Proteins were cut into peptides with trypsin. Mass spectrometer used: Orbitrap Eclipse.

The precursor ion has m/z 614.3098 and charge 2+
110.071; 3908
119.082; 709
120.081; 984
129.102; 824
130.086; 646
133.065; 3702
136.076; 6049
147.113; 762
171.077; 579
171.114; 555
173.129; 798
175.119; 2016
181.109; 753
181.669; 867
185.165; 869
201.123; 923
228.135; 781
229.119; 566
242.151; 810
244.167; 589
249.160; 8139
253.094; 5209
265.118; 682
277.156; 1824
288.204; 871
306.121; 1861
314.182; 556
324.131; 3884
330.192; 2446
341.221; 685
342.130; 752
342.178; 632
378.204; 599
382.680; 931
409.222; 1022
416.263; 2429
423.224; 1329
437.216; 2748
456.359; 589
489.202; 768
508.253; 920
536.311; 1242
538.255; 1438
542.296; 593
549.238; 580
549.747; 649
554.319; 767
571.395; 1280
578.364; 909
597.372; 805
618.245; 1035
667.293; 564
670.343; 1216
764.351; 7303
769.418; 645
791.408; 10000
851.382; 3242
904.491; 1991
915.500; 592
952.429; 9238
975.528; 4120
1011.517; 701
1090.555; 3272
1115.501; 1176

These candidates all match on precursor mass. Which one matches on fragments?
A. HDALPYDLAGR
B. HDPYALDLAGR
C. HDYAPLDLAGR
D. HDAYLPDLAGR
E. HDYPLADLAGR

A, namely HDALPYDLAGR. The counts of b and y ions that match are 9 for A, 5 for B, 5 for C, 7 for D and 5 for E.

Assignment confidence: 0.99
Ion assignments: y7 at 791.408, imm. Y at 136.076, b2 at 253.094, y9 at 975.528, imm. H at 110.071, b3 at 324.131, y10 at 1090.555, b4 at 437.216, y4 at 416.263, y1 at 175.119, y8 at 904.491, b3-18 at 306.121, a4 at 409.222, int. LAG at 242.151
Likely co-fragmented peptide: LYTSPEDFEK, charge 2, m/z 614.79; its peaks: y1 at 147.113, b2 at 277.156, b3 at 378.204, y3 at 423.224, y4 at 538.255, y5 at 667.293, y6 at 764.351, y7 at 851.382, y8 at 952.429